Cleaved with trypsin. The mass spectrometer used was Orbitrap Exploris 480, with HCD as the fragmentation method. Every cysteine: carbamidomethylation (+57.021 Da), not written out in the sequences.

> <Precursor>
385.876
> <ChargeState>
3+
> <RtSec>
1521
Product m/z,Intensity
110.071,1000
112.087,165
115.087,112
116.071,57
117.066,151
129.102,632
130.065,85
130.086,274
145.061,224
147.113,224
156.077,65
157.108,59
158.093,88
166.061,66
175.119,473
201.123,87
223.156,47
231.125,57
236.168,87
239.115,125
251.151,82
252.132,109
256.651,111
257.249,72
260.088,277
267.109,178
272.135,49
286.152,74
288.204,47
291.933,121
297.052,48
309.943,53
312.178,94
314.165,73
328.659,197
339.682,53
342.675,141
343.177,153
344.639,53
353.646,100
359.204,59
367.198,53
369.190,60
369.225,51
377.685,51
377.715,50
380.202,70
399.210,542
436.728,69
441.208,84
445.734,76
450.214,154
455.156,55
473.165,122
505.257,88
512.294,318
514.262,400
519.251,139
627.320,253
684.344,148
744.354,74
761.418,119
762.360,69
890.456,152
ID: KHELTREDK (very strong)
Mods: none | Theoretical neutral mass: 1154.6044 Da | Matched intensity: 36% | Bonds covered: 4 of 8 | Precursor neutral mass: 1154.606 Da | Residues whose order the peaks leave open: L4-D8
Peak identities:
110.071: immonium H
112.087: immonium R-NH3
129.102: y1-H2O
130.086: y1-NH3
147.113: y1
343.177: y8^3
380.202: parent-NH3^3
436.728: y7-H2O^2
445.734: y7^2
505.257: b8^2
514.262: y8^2
761.418: y6
890.456: y7